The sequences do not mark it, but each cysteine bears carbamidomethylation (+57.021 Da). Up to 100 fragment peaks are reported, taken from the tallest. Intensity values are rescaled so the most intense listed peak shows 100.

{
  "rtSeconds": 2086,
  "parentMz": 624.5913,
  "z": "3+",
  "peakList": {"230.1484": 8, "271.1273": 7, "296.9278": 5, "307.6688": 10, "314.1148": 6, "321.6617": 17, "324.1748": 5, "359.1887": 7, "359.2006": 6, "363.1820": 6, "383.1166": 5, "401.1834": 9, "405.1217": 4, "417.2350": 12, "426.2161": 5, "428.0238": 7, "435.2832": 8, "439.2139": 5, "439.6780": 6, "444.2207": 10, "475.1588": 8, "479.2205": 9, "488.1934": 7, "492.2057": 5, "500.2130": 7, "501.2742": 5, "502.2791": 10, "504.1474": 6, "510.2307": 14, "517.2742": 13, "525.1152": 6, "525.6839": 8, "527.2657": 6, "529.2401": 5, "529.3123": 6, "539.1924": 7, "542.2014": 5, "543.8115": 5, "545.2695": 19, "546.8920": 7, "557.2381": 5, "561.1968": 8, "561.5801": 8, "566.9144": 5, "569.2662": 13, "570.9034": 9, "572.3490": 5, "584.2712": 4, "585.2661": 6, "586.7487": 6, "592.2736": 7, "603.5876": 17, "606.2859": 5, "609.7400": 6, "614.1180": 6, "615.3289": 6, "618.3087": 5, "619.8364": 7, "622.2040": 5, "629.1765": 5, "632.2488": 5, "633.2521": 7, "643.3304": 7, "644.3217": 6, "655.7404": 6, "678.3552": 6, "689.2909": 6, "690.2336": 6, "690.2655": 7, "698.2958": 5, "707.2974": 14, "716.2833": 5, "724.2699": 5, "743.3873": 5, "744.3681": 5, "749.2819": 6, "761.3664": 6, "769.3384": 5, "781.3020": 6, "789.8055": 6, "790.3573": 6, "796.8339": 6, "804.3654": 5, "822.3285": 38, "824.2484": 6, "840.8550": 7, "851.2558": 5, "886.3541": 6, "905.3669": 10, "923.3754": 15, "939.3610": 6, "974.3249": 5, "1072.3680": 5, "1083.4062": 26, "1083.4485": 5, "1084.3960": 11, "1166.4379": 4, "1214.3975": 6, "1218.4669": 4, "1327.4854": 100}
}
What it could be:
  TKEWPM(+15.99)CTDDDWGSK (confidence 99%)
Error: +1.0 ppm
Neutral mass: 1870.752 Da
Order taken from the database: T1-K2, D11-K15
Assigned peaks: 230.1484 -> b2, 321.6617 -> b5 2+, 359.1887 -> b3, 405.1217 -> internal PM(+15.99)C, 444.2207 -> internal KEW, 517.2742 -> a4, 527.2657 -> b4-H2O, 542.2014 -> y9 2+, 545.2695 -> b4, 592.2736 -> y5, 632.2488 -> b10-NH3 2+, 655.7404 -> y11-NH3 2+, 689.2909 -> y6-H2O, 690.2655 -> y6-NH3, 707.2974 -> y6, 822.3285 -> y7, 905.3669 -> y8-H2O, 923.3754 -> y8, 1083.4062 -> y9, 1166.4379 -> y10-CH4SO, 1327.4854 -> y11

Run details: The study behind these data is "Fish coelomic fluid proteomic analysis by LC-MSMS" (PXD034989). Proteolytic enzyme: trypsin. The experiment used timsTOF Pro as its mass spectrometer.